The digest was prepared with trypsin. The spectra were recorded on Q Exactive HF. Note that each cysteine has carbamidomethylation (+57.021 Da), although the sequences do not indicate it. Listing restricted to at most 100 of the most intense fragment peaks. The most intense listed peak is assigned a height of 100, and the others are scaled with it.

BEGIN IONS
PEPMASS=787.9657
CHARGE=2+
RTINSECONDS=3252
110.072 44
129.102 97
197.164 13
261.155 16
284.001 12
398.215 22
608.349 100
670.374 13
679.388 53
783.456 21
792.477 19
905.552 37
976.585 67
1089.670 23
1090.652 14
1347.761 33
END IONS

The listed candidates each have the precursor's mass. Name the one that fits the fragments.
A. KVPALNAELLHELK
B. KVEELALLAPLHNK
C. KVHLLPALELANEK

It's B: KVEELALLAPLHNK. Count of matched b and y ions: 1 for A, 11 for B and 1 for C.

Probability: 0.99
Peak annotations:
m/z 261.155: y2 +NK
m/z 398.215: y3 +H
m/z 608.349: y5 +PL
m/z 679.388: y6 +A
m/z 792.477: y7 +L
m/z 905.552: y8 +L
m/z 976.585: y9 +A
m/z 1089.670: y10 +L
m/z 1347.761: y12 +EE
m/z 670.374: b6
m/z 783.456: b7 +L
m/z 129.102: y1-H2O
m/z 110.072: imm. H